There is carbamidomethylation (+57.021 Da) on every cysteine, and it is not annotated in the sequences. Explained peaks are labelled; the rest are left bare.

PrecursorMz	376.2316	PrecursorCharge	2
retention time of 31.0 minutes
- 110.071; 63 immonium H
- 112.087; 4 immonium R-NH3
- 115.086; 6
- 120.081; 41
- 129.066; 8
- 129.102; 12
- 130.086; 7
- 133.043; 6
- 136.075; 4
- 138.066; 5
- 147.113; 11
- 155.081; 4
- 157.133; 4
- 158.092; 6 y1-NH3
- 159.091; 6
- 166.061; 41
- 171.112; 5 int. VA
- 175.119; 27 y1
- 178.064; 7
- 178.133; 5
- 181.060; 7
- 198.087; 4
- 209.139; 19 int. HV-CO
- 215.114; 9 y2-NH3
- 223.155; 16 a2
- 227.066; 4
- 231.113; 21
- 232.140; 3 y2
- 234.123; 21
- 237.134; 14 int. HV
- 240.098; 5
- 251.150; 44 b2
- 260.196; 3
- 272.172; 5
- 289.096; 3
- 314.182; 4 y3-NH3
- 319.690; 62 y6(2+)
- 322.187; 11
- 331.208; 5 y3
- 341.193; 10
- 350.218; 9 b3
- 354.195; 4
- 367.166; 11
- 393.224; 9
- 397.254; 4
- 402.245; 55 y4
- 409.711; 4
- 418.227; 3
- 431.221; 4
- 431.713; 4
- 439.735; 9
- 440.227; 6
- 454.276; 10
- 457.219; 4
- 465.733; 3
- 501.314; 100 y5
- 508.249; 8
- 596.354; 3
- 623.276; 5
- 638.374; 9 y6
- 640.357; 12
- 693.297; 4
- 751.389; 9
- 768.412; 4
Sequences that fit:
  IHVAVGR (confidence 99%)
Modified residues: none; Molecular formula: C33H58N12O8; Monoisotopic mass: 750.4501 Da; Mass error: -1.9 ppm; Cleavages seen: 6 of 6; Neutral mass: 750.449 Da; Order taken from the database: none

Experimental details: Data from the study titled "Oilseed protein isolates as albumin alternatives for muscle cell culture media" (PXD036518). Sample details: organism: Brassica napus; material: rapeseed protein isolate; extract: alkaline extraction, acid precipitation, soluble at pH 7.2, ultrafiltration 3 kDa. enzyme=trypsin. These are HCD spectra acquired on Orbitrap Exploris 480.